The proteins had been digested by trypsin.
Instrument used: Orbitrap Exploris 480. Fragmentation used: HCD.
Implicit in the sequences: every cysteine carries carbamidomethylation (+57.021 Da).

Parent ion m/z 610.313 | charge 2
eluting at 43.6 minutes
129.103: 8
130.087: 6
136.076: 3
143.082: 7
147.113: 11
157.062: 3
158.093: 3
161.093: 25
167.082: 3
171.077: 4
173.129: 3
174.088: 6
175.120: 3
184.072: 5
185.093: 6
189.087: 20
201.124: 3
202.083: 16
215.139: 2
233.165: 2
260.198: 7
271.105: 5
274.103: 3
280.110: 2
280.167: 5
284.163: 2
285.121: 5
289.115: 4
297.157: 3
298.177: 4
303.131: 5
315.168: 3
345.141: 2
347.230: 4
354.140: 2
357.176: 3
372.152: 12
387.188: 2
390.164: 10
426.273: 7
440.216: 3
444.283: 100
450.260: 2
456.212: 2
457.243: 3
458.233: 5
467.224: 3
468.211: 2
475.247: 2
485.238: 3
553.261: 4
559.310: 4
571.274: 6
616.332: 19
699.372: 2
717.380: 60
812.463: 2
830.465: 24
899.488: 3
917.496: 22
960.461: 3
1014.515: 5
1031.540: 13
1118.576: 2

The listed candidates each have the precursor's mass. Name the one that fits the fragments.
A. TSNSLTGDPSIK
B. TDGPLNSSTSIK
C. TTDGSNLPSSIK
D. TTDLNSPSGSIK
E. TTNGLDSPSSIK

A fits best.

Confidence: confident, 99%
Assignments: 129.103 [y_1-H2O] | 130.087 [y_1-NH3] | 147.113 [y_1] | 161.093 [a_2] | 167.082 [int. PS-H2O] | 171.077 [b_2-H2O] | 173.129 [int. SL-CO] | 174.088 [int. SN-CO] | 184.072 [int. SN-H2O] | 185.093 [int. PS] | 189.087 [b_2] | 201.124 [int. SL] | 202.083 [int. SN] | 215.139 [int. LT] | 260.198 [y_2] | 271.105 [int. SNS-H2O] | 274.103 [int. TGD] | 280.167 [int. PSI-H2O] | 285.121 [b_3-H2O] | 289.115 [int. SNS] | 297.157 [int. NSL-H2O] | 298.177 [int. PSI] | 303.131 [b_3] | 315.168 [int. NSL] | 347.230 [y_3] | 372.152 [b_4-H2O] | 387.188 [int. LTGD] | 390.164 [b_4] | 426.273 [y_4-H2O] | 444.283 [y_4] | 485.238 [b_5-H2O] | 559.310 [y_5] | 616.332 [y_6] | 699.372 [y_7-H2O] | 717.380 [y_7] | 830.465 [y_8] | 899.488 [y_9-H2O] | 917.496 [y_9] | 1014.515 [y_10-NH3] | 1031.540 [y_10] | 1118.576 [y_11]